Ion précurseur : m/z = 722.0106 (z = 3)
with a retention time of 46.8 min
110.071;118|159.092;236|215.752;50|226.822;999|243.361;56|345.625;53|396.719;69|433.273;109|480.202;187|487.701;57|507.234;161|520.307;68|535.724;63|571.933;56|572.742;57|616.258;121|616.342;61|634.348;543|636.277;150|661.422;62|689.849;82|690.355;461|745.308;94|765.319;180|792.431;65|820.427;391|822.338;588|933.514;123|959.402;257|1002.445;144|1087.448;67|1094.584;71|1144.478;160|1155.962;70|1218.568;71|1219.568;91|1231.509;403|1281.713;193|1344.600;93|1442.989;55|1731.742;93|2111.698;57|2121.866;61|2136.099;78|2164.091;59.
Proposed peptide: [TMTpro]-QSNWLSGQHGEEGGSMR
Certainty: 99%
Also possible: -
PTMs: a TMTpro tag on the N-terminus; Monoisotopic mass: 2163.0088 Da; Precursor mass error: +0.5 ppm; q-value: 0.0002; Order taken from the database: G13-R17
Fragment annotation: 822.338 (y8), 634.348 (b3), 1231.509 (y12), 820.427 (b4), 959.402 (y9), 159.092 (imm(W)), 480.202 (y9^2), 765.319 (y7), 507.234 (y5), 1144.478 (y11), 636.277 (y6), 933.514 (b5), 616.258 (y12^2), 110.071 (imm(H)), 433.273 (b1), 1344.600 (y13), 1731.742 (y16), 520.307 (b2), 1087.448 (y10), 792.431 (a4), 535.724 (y10-NH3^2), 616.342 (b3-H2O), 572.742 (y11^2)

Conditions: The protein sample was treated with trypsin for digestion. Source instrument: Orbitrap Fusion Lumos.